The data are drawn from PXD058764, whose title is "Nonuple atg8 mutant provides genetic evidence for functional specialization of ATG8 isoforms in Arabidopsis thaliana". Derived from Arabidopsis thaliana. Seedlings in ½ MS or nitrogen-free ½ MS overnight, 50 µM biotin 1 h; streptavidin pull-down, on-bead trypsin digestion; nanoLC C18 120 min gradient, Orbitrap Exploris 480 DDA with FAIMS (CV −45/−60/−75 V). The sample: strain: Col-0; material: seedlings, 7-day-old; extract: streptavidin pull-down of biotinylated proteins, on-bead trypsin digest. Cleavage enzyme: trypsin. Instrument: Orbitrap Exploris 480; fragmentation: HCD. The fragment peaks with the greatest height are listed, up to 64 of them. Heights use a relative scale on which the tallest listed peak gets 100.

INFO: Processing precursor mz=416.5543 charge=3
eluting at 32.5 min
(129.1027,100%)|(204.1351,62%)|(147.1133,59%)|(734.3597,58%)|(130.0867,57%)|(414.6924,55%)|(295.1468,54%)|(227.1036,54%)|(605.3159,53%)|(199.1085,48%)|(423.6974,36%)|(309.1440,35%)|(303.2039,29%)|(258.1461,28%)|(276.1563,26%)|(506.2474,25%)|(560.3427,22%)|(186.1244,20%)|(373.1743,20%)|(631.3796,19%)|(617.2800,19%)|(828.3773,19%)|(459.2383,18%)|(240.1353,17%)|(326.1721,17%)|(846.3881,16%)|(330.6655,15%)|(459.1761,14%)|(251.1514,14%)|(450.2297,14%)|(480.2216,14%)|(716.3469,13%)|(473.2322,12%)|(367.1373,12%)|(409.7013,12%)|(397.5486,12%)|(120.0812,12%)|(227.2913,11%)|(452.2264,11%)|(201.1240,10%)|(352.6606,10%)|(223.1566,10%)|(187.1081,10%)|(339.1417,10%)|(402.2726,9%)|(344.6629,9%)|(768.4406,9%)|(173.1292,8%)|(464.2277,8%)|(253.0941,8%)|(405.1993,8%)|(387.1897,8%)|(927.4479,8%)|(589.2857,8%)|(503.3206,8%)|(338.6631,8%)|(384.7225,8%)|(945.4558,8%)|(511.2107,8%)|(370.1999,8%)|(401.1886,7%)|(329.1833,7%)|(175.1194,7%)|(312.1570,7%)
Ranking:
1. GGDHIHAGTVVGK - 99%
Modified residues: none | Chemical formula: C53H86N18O17 | Calculated monoisotopic mass: 1246.6418 Da | Mass error: -0.6 ppm | Share of listed intensity explained: 62% | Backbone bonds with an ion: 10 of 12 | Source protein: Ribulose bisphosphate carboxylase large chain (rbcL, O03042) | Residues: 322-334 | Taxon: Arabidopsis thaliana | Precursor neutral mass: 1246.641 Da | Peptide ends: one end was not made by the enzyme | Order not fixed by the main ion series: G2-H4
Assigned peaks: {"y1-H2O": 129.1027, "y2": 204.1351, "y1": 147.1133, "y1-NH3": 130.0867, "b9-H2O^2": 414.6924, "b9^2": 423.6974, "b6^2": 309.1440, "y3": 303.2039, "int GTV": 258.1461, "y6": 560.3427, "y2-H2O": 186.1244, "b8^2": 373.1743, "y7": 631.3796, "b6": 617.2800, "b9-H2O": 828.3773, "int GTV-H2O": 240.1353, "b9": 846.3881, "int HI": 251.1514, "b5": 480.2216, "b10^2": 473.2322, "b4": 367.1373, "y12^3": 397.5486, "a5": 452.2264, "int TV": 201.1240, "int HI-CO": 223.1566, "y2-NH3": 187.1081, "a4": 339.1417, "y4": 402.2726, "b7^2": 344.6629, "y8": 768.4406, "int TV-CO": 173.1292, "b10-H2O^2": 464.2277, "int DH": 253.0941, "b10-H2O": 927.4479, "a6": 589.2857, "y5": 503.3206, "y8^2": 384.7225, "b10": 945.4558, "int AGTV": 329.1833}